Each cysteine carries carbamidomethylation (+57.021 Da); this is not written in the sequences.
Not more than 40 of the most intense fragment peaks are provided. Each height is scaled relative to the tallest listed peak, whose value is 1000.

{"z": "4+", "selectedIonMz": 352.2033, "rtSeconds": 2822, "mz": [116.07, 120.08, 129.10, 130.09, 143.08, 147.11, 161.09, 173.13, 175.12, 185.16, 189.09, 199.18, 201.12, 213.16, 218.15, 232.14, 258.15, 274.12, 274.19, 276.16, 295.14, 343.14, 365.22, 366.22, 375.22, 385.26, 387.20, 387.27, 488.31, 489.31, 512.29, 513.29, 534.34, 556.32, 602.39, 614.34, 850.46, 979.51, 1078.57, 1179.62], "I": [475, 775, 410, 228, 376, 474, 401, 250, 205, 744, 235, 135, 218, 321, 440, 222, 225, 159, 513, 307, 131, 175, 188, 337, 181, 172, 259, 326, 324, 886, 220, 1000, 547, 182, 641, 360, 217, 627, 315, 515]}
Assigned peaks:
175.12: y1
232.14: y2
850.46: y7
979.51: y8
1078.57: y9
1179.62: y10
199.18: a2
Top candidate: LITVEHIRPDGR
P(correct): 99%
Bonds covered: 6 of 11
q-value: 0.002
Precursor neutral mass: 1404.784 Da

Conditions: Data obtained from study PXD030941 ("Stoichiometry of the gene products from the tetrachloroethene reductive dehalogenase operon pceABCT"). Proteolytic enzyme: trypsin. The spectra were recorded on Orbitrap Exploris 480.